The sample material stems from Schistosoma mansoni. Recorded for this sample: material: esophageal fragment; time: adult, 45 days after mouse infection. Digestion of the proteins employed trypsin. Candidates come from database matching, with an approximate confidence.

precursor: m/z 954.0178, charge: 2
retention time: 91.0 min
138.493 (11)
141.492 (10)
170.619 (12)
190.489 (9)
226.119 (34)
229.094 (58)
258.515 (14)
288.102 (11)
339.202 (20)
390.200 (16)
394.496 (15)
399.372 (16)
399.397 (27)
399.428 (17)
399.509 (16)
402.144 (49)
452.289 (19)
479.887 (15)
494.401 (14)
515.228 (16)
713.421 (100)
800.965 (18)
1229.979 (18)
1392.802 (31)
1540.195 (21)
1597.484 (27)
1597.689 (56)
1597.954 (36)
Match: [Acetyl]-MNNLPQILIDPIINEK
Probability: 90%
PTMs: acetylation on the N-terminus
Chemical formula: C85H143N21O26S
Monoisotopic mass: 1906.0234 Da
Precursor error: -1.2 ppm
Matched intensity: 37%
Backbone bonds with an ion: 5 of 15
Precursor neutral mass: 1906.021 Da
Order not fixed by the main ion series: M1-N2, P5-D10, P11-I13, N14-K16
Peaks accounted for:
138.493 (11) ?
141.492 (10) ?
170.619 (12) ?
190.489 (9) ?
226.119 (34) ?
229.094 (58) ?
258.515 (14) ?
288.102 (11) b2
339.202 (20) int(LPQ)
390.200 (16) y3
394.496 (15) ?
399.372 (16) ?
399.397 (27) ?
399.428 (17) ?
399.509 (16) ?
402.144 (49) b3
452.289 (19) int(LPQI)
479.887 (15) ?
494.401 (14) ?
515.228 (16) b4
713.421 (100) y6
800.965 (18) ?
1229.979 (18) ?
1392.802 (31) y12
1540.195 (21) ?
1597.484 (27) ?
1597.689 (56) ?
1597.954 (36) ?